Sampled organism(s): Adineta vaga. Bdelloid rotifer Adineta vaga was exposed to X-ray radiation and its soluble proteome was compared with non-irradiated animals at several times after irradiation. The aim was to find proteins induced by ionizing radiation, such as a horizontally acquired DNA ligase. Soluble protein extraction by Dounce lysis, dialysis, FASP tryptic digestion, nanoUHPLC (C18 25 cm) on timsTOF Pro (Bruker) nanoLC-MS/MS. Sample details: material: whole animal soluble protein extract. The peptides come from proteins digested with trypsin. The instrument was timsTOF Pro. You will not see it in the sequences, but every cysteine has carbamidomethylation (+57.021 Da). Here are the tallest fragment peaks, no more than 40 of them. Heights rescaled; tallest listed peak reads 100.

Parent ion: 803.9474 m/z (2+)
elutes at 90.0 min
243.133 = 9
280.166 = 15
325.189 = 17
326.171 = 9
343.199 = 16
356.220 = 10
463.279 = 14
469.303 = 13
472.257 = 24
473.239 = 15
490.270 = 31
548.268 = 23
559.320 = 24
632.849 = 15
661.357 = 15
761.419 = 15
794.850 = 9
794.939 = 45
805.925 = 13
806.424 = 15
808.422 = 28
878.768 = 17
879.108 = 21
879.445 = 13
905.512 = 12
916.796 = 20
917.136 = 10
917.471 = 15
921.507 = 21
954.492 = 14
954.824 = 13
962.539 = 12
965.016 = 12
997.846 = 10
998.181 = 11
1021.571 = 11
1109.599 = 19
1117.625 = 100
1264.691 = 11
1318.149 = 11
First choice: QTLFPVLFLTQGDK (fairly confident)
Elemental formula: C76H119N17O21; Error: +2.2 ppm; Intensity explained: 54%; Backbone bonds with an ion: 6 of 13; Precursor neutral mass: 1605.880 Da; Residues whose order the peaks leave open: Q1-L3, P5-V6, T10-K14
Labelled peaks:
325.189  b3-H2O
326.171  b3-NH3
343.199  b3
472.257  b4-H2O
473.239  b4-NH3
490.270  b4
548.268  y5
559.320  y10²⁺
632.849  y11²⁺
661.357  y6
794.939  prec-H2O²⁺
808.422  y7
921.507  y8
1117.625  y10
1264.691  y11